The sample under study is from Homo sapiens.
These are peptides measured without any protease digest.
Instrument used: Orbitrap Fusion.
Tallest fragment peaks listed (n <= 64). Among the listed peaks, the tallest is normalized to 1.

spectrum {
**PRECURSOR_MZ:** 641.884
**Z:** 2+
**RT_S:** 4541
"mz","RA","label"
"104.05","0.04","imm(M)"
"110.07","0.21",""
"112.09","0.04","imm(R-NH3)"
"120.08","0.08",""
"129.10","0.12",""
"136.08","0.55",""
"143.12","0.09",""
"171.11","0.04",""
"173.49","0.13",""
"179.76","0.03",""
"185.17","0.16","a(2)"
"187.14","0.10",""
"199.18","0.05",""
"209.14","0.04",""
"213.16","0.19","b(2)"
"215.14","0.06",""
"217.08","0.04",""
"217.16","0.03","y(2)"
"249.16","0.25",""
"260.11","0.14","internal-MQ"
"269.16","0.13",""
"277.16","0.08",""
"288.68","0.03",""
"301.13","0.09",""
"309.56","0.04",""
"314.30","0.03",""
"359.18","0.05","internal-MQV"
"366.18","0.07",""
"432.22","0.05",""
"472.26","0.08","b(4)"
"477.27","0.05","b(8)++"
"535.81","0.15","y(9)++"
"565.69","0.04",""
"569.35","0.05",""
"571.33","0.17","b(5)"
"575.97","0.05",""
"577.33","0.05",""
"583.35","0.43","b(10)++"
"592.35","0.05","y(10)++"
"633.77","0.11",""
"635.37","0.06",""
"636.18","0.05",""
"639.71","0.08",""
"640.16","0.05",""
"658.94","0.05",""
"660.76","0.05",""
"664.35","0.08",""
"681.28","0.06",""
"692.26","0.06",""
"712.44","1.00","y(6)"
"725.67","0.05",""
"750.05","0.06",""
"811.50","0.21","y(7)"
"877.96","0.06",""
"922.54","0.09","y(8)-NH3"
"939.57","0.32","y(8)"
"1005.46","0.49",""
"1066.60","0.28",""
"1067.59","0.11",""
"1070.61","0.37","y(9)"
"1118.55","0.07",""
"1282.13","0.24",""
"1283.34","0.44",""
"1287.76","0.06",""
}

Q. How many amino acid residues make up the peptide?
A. Length: 11 residues.

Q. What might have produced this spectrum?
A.
#1 VIMQVPERIVV (0.99)